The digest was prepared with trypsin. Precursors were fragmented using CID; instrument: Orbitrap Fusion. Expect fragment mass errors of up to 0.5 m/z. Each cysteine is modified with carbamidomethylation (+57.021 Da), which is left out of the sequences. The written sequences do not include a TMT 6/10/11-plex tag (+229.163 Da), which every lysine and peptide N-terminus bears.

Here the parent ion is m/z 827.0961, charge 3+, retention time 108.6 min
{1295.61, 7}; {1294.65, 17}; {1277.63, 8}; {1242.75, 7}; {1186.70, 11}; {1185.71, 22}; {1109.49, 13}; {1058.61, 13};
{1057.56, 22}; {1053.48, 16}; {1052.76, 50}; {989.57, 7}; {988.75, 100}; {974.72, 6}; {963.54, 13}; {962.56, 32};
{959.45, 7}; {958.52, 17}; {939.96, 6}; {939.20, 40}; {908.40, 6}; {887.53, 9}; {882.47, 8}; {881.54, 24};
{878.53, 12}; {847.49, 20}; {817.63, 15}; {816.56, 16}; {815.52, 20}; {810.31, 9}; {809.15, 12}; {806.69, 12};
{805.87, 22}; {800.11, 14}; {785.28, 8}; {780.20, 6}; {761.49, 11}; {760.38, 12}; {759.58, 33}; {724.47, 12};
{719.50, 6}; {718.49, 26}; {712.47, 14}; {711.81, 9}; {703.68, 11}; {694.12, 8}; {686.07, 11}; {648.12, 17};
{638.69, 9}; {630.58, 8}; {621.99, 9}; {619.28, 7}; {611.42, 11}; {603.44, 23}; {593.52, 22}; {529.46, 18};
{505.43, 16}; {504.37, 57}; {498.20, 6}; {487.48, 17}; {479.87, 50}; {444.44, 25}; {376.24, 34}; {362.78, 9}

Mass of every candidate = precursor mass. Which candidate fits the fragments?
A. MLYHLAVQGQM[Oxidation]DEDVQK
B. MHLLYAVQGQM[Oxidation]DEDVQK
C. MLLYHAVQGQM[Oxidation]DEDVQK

Answer: B (MHLLYAVQGQM[Oxidation]DEDVQK).

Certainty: 0.99
Marked peaks: y1 at 376.24, y2 at 504.37, y3 at 603.44, y4 at 718.49, y5 at 847.49, y6 at 962.56, y7 at 1109.49, y8²⁺ at 619.28, y9 at 1294.65, y9²⁺ at 648.12, y10²⁺ at 711.81, y13²⁺ at 878.53, b2 at 498.20, b3 at 611.42, b4 at 724.47, b4²⁺ at 362.78, b5 at 887.53, b5²⁺ at 444.44, b6 at 958.52, b6²⁺ at 479.87, b7 at 1057.56, b7²⁺ at 529.46, b8 at 1185.71, b8²⁺ at 593.52, b9 at 1242.75, b9²⁺ at 621.99, b10²⁺ at 686.07, b11²⁺ at 759.58, b13²⁺ at 881.54, b14²⁺ at 939.20, b15²⁺ at 988.75, b16²⁺ at 1052.76, y9-NH3 at 1277.63, y2 isotope at 505.43, y4 isotope at 719.50, b6 isotope at 959.45, y6 isotope at 963.54, b7 isotope at 1058.61, b8 isotope at 1186.70, y9 isotope at 1295.61